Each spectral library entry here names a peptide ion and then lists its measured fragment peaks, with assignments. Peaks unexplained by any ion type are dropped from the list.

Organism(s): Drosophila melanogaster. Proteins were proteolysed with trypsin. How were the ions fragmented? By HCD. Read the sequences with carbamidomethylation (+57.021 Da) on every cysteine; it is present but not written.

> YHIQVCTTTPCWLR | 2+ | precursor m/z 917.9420
110.072 148 imm H
136.076 86 imm Y
158.093 32 y(1)-NH3+
175.119 153 y(1)+
223.156 78 internal HI-CO
242.151 46 internal IQ
251.151 62 internal HI
273.136 145 a(2)+
288.204 37 y(2)+
301.131 999 b(2)+
414.215 406 b(3)+
542.273 143 b(4)+
613.348 32 a(5)+
641.344 91 b(5)+
714.337 45 y(5)-NH3+
731.370 182 y(5)+
801.376 46 b(6)+
832.417 86 y(6)+
933.463 90 y(7)+
1034.510 103 y(8)+
1194.545 291 y(9)+
1293.611 237 y(10)+
1403.662 37 y(11)-H2O+
1404.655 41 y(11)-NH3+
1421.671 272 y(11)+
1534.762 232 y(12)+
Match confidence: 0.99